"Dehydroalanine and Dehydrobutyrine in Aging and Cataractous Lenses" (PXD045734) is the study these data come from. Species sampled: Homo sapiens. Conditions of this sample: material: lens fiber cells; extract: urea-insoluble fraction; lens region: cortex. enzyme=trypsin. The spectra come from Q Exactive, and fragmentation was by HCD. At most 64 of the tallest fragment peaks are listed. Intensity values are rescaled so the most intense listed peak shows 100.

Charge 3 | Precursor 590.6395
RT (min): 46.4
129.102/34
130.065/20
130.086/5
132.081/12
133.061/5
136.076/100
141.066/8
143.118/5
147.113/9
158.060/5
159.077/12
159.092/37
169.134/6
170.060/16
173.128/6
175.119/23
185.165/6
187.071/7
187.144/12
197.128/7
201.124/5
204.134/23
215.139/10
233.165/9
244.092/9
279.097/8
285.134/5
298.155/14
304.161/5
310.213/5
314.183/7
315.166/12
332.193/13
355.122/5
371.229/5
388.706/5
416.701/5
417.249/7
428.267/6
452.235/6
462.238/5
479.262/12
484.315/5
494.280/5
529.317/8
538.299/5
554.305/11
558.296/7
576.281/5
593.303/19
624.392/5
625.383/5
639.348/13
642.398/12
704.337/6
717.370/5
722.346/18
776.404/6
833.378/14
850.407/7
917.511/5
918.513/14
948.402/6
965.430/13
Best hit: WKITIYDQENFQGK
Probability correct: 99%
Modifications: none
Mass error: +10.3 ppm
Matched intensity: 63%
Cleavages seen: 11 of 13
Protein match: Beta-crystallin A3 (CRYBA1, P05813)
Taxon: Homo sapiens
Order taken from the database: W1-I3
Interpreted peaks: 129.102 y1-H2O; 130.086 y1-NH3; 136.076 imm Y; 147.113 y1; 159.092 imm W; 187.144 IT-CO internal; 197.128 IT-H2O internal; 204.134 y2; 215.139 IT internal; 244.092 DQ internal; 279.097 YD internal; 298.155 b2-NH3; 314.183 y3-H2O; 315.166 y3-NH3; 332.193 y3; 416.701 y7-H2O 2+; 428.267 b3; 452.235 b7-NH3 2+; 462.238 y4-NH3; 479.262 y4; 529.317 b4; 576.281 y5-NH3; 593.303 y5; 624.392 b5-H2O; 642.398 b5; 704.337 y6-H2O; 722.346 y6; 833.378 y7-NH3; 850.407 y7; 948.402 y8-NH3; 965.430 y8